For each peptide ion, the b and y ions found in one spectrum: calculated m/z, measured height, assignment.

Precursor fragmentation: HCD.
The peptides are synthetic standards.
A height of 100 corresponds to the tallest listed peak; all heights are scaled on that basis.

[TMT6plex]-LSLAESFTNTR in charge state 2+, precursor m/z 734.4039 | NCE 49
175.119 100 y1
276.167 28 y2
343.254 79 b1
390.210 13 y3
430.286 88 b2
491.257 8 y4
543.370 49 b3
614.407 43 b4
638.326 4 y5
725.358 10 y6
743.450 34 b5
830.482 13 b6
854.400 2 y7
925.437 3 y8
977.551 1 b7
1038.521 1 y9
1125.553 2 y10

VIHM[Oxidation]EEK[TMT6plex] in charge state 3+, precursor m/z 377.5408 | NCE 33
350.219 11 b3
376.276 100 y1
459.731 45 y5++
505.318 28 y2
516.273 9 y6++
634.361 29 y3
781.396 20 y4

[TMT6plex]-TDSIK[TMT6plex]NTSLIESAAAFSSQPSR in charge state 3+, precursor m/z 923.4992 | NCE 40
175.119 51 y1
262.151 5 y2
331.167 5 y6++
331.218 24 b1
359.204 53 y3
446.245 85 b2
487.262 9 y4
502.313 24 b5++
533.277 42 b3
559.335 23 b6++
574.294 14 y5
609.858 34 b7++
646.361 23 b4
653.374 100 b8++
661.326 28 y6
709.916 75 b9++
766.458 39 b10++
808.395 24 y7
830.980 37 b11++
874.496 27 b12++
879.432 29 y8
910.014 17 b13++
945.533 22 b14++
950.469 33 y9
981.051 9 b15++
1021.506 29 y10
1108.538 59 y11
1162.126 5 y20++
1237.581 53 y12
1350.665 30 y13
1463.749 6 y14
1550.781 13 y15

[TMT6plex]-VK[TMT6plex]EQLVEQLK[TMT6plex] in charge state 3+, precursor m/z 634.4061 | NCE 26
309.213 2 y3++
329.239 6 b1
343.752 4 b2++
373.734 2 y4++
376.276 40 y1
408.273 24 b3++
423.268 1 y5++
472.302 34 b4++
489.360 27 y2
528.845 72 b5++
578.379 100 b6++
617.418 35 y3
642.900 72 b7++
706.929 49 b8++
746.461 51 y4
763.471 28 b9++
786.990 13 y9++
845.529 24 y5
958.613 7 y6
1056.682 3 b5
1086.672 4 y7
1155.750 2 b6
1284.793 2 b7

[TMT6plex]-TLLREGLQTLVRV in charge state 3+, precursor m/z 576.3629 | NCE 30
274.187 11 y2
331.218 9 b1
357.247 48 b4++
373.256 11 y3
421.768 30 b5++
444.302 15 b2
450.279 9 b6++
486.340 18 y4
506.821 8 b7++
570.851 30 b8++
587.388 52 y5
621.374 67 b9++
677.916 100 b10++
698.935 21 y12++
715.446 50 y6
727.451 67 b11++
885.552 18 y8
1014.594 18 y9

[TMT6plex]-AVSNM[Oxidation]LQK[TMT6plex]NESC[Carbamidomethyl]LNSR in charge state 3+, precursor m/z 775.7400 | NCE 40
175.119 90 y1
262.151 23 y2
301.207 100 b1
376.194 14 y3
400.276 63 b2
487.308 40 b3
489.278 16 y4
601.351 71 b4
649.309 16 y5
668.846 9 y9++
732.875 11 y10++
736.341 59 y6
748.386 19 b5
789.417 22 y11++
865.383 19 y7
979.426 46 y8
1336.684 15 y9
1464.743 10 y10

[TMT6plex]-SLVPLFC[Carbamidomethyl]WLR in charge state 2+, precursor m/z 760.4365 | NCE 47
175.119 55 y1
288.203 8 y2
317.202 95 b1
430.286 91 b2
474.282 9 y3
529.355 100 b3
626.407 5 b4
634.313 7 y4
739.492 29 b5
781.381 6 y5
886.560 5 b6
991.518 14 y7
1090.587 4 y8

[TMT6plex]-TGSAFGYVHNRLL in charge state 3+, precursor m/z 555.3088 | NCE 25
245.186 4 y2
326.698 59 y5++
376.232 30 y6++
401.287 7 y3
457.764 11 y7++
486.275 24 y8++
515.330 44 y4
546.308 45 b4
559.809 8 y9++
575.298 24 b9++
632.320 7 b10++
652.389 100 y5
693.377 14 b5
710.370 5 b11++
750.398 66 b6
751.457 31 y6
913.462 41 b7
971.542 8 y8
1012.530 20 b8

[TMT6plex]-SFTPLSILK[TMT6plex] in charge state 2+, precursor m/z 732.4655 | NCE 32
317.202 27 b1
376.276 43 y1
450.310 3 y6++
464.271 32 b2
489.360 29 y2
565.318 82 b3
602.444 12 y3
689.476 22 y4
775.455 15 b5
802.560 6 y5
862.487 19 b6
899.613 100 y6
975.571 17 b7
1000.660 25 y7
1088.655 22 b8
1147.729 17 y8

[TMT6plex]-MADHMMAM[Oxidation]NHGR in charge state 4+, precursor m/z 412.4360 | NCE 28
175.119 10 y1
185.103 25 y3++
232.140 48 y2
242.125 6 y4++
315.642 2 y5++
342.670 62 b4++
351.161 8 y6++
361.211 6 b1
367.490 8 y9+++
369.199 25 y3
416.681 17 y7++
432.248 12 b2
473.711 12 b6++
482.202 21 y8++
483.242 19 y4
509.230 13 b7++
547.275 100 b3
582.747 4 b8++
630.278 3 y5
639.769 3 b9++
643.763 1 y11++
684.334 18 b4
701.315 6 y6
815.374 3 b5
832.355 2 y7